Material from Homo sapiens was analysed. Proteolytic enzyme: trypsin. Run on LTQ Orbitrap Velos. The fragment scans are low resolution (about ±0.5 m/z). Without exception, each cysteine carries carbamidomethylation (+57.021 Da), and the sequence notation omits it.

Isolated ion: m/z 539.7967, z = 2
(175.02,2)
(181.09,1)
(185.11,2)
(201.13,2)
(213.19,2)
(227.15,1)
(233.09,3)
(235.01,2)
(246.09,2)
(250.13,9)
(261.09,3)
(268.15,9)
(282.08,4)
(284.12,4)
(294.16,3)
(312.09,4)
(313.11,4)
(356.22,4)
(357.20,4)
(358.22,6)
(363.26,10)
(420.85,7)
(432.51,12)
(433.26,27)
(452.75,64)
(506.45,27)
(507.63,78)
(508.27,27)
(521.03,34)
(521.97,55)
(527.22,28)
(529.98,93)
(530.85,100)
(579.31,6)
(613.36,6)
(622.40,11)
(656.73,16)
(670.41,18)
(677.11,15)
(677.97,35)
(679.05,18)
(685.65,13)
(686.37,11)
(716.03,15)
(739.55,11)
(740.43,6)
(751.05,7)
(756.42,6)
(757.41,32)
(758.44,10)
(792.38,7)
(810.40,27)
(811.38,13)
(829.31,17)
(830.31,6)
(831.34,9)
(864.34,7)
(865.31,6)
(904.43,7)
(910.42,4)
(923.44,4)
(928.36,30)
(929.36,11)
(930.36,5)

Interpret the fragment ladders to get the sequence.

A precursor at m/z 539.7967 with charge 2+ means a neutral mass of 1077.579 Da.

y series, C-terminal end first, starting from the mass of water plus a proton (19.018):
y2 250.13: +231.11 = possibly A + C(+57.02) (order not shown)
y3 363.26: +113.13 = L/I
y5 613.36: +250.10 = possibly H + L/I, or S + Y (order not shown)
y6 670.41: +57.05 = G
y7 757.41: +87.00 = S
y8 904.43: +147.02 = a mass that would fit F, or M(+15.99)
From the end of the y ladder to the whole peptide (MH+): 174.16 = a mass that would fit S + S

b fragments, read from the N-terminus, starting with one proton (1.007):
b2 175.02: +174.01 = a mass that would fit S + S
b(n) 579.31: +404.29 = an unresolved gap
b(n) 829.31: +250.00 = possibly H + L/I, or S + Y (order not shown)
b(n) 928.36: +99.05 = V
Final b -> MH+ less water: 132.22 = an unresolved gap

Given the precursor mass, the b ion at 579.31 and the y ion at 613.36 break bonds that are 113.08 apart: L/I
Given the precursor mass, the b ion at 579.31 and the y ion at 363.26 break bonds that are 137.02 apart: H

Partial sequence: [174.01][147.02]SGLHLV[132.22]. Read L as L or I.

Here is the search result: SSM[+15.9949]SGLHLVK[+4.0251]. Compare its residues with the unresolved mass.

The gap of 174.01 is SS, calculated 174.064.
The gap of 147.02 is M[+15.9949], calculated 147.035.
The gap of 132.22 is K[+4.0251], calculated 132.120.
Calculated mass 1077.579 Da; observed 1077.579 Da.

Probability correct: 0.99
Peak labels: [(250.13, "y2"), (363.26, "y3"), (613.36, "y5"), (670.41, "y6"), (757.41, "y7"), (904.43, "y8"), (452.75, "y8^2+"), (175.02, "b2"), (579.31, "b6"), (829.31, "b8"), (928.36, "b9"), (233.09, "y2-NH3"), (910.42, "b9-H2O"), (294.16, "a3"), (530.85, "prec-H2O^2+"), (758.44, "y7 M+1"), (830.31, "b8 M+1"), (929.36, "b9 M+1")]